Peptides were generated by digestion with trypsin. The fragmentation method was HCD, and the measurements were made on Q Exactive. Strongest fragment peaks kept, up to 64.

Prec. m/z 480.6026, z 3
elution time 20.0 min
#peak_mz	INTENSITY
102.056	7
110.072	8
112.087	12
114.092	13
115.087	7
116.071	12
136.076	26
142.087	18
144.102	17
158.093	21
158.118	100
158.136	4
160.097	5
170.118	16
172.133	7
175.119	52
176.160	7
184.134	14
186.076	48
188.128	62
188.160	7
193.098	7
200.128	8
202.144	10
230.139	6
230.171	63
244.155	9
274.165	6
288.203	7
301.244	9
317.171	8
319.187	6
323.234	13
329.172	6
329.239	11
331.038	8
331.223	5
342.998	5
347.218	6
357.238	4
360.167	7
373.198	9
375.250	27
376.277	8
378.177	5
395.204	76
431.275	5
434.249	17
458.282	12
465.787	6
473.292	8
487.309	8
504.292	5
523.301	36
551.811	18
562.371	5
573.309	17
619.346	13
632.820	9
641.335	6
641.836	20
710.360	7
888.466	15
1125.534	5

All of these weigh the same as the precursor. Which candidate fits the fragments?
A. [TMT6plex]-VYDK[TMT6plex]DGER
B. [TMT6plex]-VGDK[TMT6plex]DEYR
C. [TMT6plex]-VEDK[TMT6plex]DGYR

Candidate C. Matching b and y ions: 2 for A, 3 for B and 9 for C.

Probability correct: 99%
Annotated peaks: {"395.204": "y3", "230.171": "intact tag", "175.119": "y1", "523.301": "b5++", "136.076": "imm Y", "158.093": "y1-NH3", "551.811": "b6++", "573.309": "b3", "434.249": "y5++", "112.087": "imm R-NH3", "458.282": "b2", "329.239": "b1", "301.244": "a1", "102.056": "imm E", "465.787": "b4++", "378.177": "y3-NH3"}